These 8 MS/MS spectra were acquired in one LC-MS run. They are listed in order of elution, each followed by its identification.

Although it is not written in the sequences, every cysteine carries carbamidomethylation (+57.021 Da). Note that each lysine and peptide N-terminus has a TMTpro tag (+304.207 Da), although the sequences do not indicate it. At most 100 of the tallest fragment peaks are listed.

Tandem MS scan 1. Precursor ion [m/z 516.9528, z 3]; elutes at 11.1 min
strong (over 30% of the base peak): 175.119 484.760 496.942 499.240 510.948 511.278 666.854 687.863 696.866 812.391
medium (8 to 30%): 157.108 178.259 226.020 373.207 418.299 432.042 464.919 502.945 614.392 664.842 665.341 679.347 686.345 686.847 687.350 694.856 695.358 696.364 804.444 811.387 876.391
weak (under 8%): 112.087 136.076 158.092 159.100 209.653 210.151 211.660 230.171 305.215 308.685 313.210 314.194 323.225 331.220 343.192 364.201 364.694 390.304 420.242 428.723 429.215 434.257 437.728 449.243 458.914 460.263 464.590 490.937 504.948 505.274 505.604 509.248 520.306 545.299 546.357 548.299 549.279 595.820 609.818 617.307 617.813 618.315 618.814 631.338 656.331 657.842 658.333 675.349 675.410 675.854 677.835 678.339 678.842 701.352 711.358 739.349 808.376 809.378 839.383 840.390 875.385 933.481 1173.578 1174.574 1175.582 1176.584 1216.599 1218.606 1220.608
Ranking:
1) LQEEERERR, 0.99
Mods: only the fixed ones | Molecular formula: C57[13C]7H110N20[15N]2O22 | Protein match: Small ribosomal subunit protein eS17 (Rps17, P63276)
Fragment ions:
112.087 imm R-17
157.108 y1-18
158.092 y1-17
175.119 y1
305.215 whole tag
308.685 y4^2
313.210 y2-18
314.194 y2-17
331.220 y2
364.201 y5-18^2
364.694 y5-17^2
373.207 y5^2
390.304 a1
418.299 b1
428.723 y6-18^2
429.215 y6-17^2
437.728 y6^2
460.263 y3
510.948 precursor-18^3
511.278 precursor-17^3
545.299 b6^2
546.357 b2
609.818 b7^2
687.863 b8^2
804.444 b4
933.481 b5

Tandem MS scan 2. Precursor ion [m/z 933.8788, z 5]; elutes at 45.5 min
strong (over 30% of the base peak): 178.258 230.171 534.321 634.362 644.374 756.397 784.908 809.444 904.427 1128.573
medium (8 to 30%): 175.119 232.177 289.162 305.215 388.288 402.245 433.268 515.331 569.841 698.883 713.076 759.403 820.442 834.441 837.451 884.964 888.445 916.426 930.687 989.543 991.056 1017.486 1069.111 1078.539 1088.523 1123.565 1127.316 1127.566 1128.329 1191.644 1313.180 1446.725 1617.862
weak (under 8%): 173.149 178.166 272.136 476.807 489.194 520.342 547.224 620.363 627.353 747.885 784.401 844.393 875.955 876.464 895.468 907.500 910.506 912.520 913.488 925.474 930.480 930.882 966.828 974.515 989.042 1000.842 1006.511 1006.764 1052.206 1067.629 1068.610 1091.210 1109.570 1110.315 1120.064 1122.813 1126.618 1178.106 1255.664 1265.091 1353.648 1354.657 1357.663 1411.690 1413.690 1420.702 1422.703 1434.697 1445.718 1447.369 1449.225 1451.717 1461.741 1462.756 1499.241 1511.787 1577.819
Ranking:
1) QKSDAEEDGVTGSQDEEDSKPKAEEDEILNR, 0.99
Mods: only the fixed ones | Molecular formula: C170[13C]28H322N44[15N]8O75 | Protein match: Calnexin (Canx, P35564)
Fragment ions:
175.119 y1
272.136 y2-17
289.162 y2
305.215 whole tag
402.245 y3
476.807 b3^2
515.331 y4
520.342 internal-KS
534.321 b4^2
569.841 b5^2
627.353 y5-17
634.362 b6^2
644.374 y5
698.883 b7^2
713.076 y13^3
747.885 b8-17^2
756.397 b8^2
759.403 y6
784.908 b9^2
809.444 y11^2
834.441 b10^2
837.451 y16^3
875.955 b11-18^2
876.464 b11-18^2+i
884.964 b11^2
888.445 y7
930.480 precursor-17^5
930.687 precursor-17^5+i
930.882 precursor-17^5+2i
974.515 internal-PKAEED
1017.486 y8
1052.206 y23^3
1067.629 b4
1069.111 y13^2
1078.539 b15^2
1088.523 y9
1126.618 y14^2
1255.664 y16^2
1265.091 b18^2
1313.180 y17^2
1449.225 y20^2
1511.787 b8
1577.819 y23^2

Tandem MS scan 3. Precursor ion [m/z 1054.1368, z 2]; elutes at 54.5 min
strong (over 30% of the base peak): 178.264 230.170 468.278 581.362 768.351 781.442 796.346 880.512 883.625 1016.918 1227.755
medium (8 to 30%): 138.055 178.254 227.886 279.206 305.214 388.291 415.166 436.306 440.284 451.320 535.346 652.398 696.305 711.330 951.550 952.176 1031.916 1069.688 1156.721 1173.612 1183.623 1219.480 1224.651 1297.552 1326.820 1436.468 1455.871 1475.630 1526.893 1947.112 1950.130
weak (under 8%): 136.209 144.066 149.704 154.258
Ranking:
1) YLAEVASGEKK, 0.99
Mods: only the fixed ones | Molecular formula: C77[13C]21H162N16[15N]6O27 | Protein match: 14-3-3 protein eta (Ywhah, P68510)
Fragment ions:
305.214 whole tag
440.284 a1
451.320 y1
468.278 b1
581.362 b2
652.398 b3
781.442 b4
880.512 b5
883.625 y2
951.550 b6
1069.688 y4
1156.721 y5
1224.651 b9
1227.755 y6
1326.820 y7
1455.871 y8
1526.893 y9

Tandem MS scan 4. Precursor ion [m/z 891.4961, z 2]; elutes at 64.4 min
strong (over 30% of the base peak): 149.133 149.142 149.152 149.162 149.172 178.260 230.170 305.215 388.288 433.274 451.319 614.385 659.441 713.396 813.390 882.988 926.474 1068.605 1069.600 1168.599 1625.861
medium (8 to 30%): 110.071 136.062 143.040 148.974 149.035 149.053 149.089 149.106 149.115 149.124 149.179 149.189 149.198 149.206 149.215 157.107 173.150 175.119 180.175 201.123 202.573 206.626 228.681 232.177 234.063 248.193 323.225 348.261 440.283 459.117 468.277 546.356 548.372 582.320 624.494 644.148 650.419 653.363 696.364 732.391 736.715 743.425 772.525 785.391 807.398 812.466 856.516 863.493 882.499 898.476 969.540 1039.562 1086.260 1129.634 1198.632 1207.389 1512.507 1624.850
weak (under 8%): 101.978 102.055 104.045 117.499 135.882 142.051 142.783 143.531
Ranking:
1) YNACILEYK, 0.99
Mods: only the fixed ones | Molecular formula: C69[13C]14H130N14[15N]4O22S | Protein match: DNA damage-binding protein 1 (Ddb1, Q3U1J4)
Fragment ions:
102.055 imm E
305.215 whole tag
440.283 a1
451.319 y1
468.277 b1
582.320 b2
614.385 y2
653.363 b3
743.425 y3
785.391 a4
813.390 b4
856.516 y4
882.499 precursor-18^2
882.988 precursor-17^2
898.476 a5
926.474 b5
1039.562 b6
1129.634 y6
1168.599 b7

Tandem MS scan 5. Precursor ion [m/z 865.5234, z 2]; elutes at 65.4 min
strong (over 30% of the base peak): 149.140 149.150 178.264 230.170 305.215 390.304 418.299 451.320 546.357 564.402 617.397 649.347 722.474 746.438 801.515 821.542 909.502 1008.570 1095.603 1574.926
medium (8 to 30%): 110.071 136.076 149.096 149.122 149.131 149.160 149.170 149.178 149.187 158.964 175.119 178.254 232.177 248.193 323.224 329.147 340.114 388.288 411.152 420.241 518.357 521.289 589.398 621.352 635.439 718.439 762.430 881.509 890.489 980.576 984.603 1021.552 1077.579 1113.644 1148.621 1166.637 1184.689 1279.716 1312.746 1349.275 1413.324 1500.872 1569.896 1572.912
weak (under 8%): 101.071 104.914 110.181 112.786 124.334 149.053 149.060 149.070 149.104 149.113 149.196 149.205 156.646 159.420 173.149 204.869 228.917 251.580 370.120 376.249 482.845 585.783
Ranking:
1) IQAEYVSALK, 0.99
Mods: only the fixed ones | Molecular formula: C67[13C]14H134N14[15N]4O22 | Protein match: Methylmalonic aciduria type A homolog, mitochondrial (Mmaa, Q8C7H1)
Fragment ions:
101.071 imm Q
136.076 imm Y
305.215 whole tag
329.147 internal-QAE
390.304 a1
418.299 b1
451.320 y1
518.357 a2
546.357 b2
564.402 y2
589.398 a3
617.397 b3
635.439 y3
718.439 a4
722.474 y4
746.438 b4
821.542 y5
881.509 a5
909.502 b5
980.576 a6
984.603 y6
1008.570 b6
1095.603 b7
1113.644 y7
1148.621 b8-18
1166.637 b8
1184.689 y8
1279.716 b9
1312.746 y9

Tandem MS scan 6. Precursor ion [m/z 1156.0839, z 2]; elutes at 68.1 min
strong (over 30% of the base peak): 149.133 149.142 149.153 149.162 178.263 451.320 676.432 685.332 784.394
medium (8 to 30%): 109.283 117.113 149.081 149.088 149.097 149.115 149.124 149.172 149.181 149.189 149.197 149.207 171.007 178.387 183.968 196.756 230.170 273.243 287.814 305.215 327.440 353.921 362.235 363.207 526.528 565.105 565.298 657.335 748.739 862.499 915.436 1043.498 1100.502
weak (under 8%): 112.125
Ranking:
1) GYCVMQGYWGEPQK, 0.99
Mods: only the fixed ones | Molecular formula: C92[13C]14H157N21[15N]4O28S2 | Protein match: Medium-chain acyl-CoA ligase ACSF2, mitochondrial (Acsf2, Q8VCW8)
Fragment ions:
305.215 whole tag
362.235 b1
451.320 y1
657.335 a3
676.432 y3
685.332 b3
784.394 b4
862.499 y5
915.436 b5
1043.498 b6
1100.502 b7

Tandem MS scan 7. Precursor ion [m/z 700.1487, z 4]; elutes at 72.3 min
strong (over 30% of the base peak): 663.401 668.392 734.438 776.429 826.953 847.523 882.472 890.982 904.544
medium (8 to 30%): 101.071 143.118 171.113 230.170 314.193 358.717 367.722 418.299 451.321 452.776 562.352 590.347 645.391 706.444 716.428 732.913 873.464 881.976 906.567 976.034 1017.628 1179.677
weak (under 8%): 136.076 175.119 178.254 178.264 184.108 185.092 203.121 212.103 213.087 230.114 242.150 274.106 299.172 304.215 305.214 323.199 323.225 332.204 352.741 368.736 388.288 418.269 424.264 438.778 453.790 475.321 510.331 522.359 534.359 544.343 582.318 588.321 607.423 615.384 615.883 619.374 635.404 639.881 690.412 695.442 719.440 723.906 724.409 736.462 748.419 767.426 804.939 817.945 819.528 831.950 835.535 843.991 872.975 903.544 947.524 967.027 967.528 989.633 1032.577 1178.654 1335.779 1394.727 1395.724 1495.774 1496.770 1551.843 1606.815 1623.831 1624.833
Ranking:
1) LGSTAIGIQTSEGVCLAVEKR, 0.99
Mods: only the fixed ones | Molecular formula: C108[13C]14H211N29[15N]4O38S | Protein match: Proteasome subunit alpha type-5 (Psma5, Q9Z2U1)
Fragment ions:
101.071 imm Q
143.118 internal-IG-28
171.113 internal-IG
175.119 y1
212.103 internal-QT-18
230.114 internal-QT
242.150 internal-IQ
274.106 internal-SEG
299.172 internal-GIQ
304.215 y2^2
305.214 whole tag
368.736 y3^2
418.269 y4^2
418.299 b1
453.790 y5^2
475.321 b2
510.331 y6^2
534.359 a3
544.343 b3-18
562.352 b3
590.347 y7^2
607.423 y2
635.404 a4
639.881 y8^2
645.391 b4-18
663.401 b4
668.392 y9^2
706.444 a5
716.428 b5-18
719.440 y3-17
723.906 y10-18^2
724.409 y10-18^2+i
732.913 y10^2
734.438 b5
736.462 y3
767.426 y11-18^2
776.429 y11^2
817.945 y12-18^2
819.528 a6
826.953 y12^2
835.535 y4
847.523 b6
881.976 y13-18^2
882.472 y13-17^2
890.982 y13^2
904.544 b7
906.567 y5
947.524 y14^2
967.027 y15-18^2
967.528 y15-17^2
976.034 y15^2
989.633 a8
1017.628 b8
1032.577 y16^2
1179.677 y7
1335.779 y9
1551.843 y11

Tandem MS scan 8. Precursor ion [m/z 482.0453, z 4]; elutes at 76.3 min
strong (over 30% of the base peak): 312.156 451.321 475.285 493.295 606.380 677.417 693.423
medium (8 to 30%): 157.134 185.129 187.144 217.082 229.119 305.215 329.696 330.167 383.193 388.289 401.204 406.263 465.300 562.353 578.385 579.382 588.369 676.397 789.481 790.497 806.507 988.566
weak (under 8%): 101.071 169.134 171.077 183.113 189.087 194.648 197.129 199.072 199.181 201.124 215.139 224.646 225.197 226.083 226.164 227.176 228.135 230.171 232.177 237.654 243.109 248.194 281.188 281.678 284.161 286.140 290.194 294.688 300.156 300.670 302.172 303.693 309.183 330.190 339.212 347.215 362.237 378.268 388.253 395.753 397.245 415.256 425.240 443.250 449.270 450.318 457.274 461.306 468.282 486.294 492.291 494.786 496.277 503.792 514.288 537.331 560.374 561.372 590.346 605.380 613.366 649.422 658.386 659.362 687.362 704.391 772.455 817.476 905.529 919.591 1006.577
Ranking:
1) TSIAIDTIINQK, 0.99
Mods: only the fixed ones | Molecular formula: C73[13C]14H151N17[15N]4O26 | Protein match: ATP synthase F(1) complex subunit alpha, mitochondrial (Atp5f1a, Q03265)
Fragment ions:
101.071 imm Q
157.134 internal-IA-28
183.113 internal-SI-18
185.129 internal-IA
187.144 internal-TI-28
189.087 internal-DT-28
197.129 internal-TI-18
199.072 internal-DT-18
199.181 internal-II-28
201.124 internal-SI
215.139 internal-TI
217.082 internal-DT
226.164 y1^2
227.176 internal-II
228.135 internal-IN
229.119 internal-ID
243.109 internal-NQ
281.678 y2-17^2
290.194 y2^2
300.156 internal-AID
305.215 whole tag
312.156 internal-IDT-18
330.167 internal-IDT
347.215 y3^2
378.268 a1
401.204 internal-AIDT
406.263 b1
443.250 internal-IDTI
451.321 y1
465.300 a2
475.285 b2-18
493.295 b2
561.372 y2-18
562.353 y2-17
578.385 a3
579.382 y2
588.369 b3-18
606.380 b3
649.422 a4
676.397 y3-17
677.417 b4
693.423 y3
789.481 y4-17
790.497 b5
806.507 y4
905.529 b6
919.591 y5
988.566 b7-18
1006.577 b7

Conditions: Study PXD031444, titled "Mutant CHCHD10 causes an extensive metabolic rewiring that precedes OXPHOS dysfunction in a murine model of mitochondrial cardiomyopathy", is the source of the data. The sample derives from Mus musculus. Experimental condition: material: heart. Proteins were cut into peptides with trypsin. MS instrument: Orbitrap Fusion Lumos | fragmentation: HCD.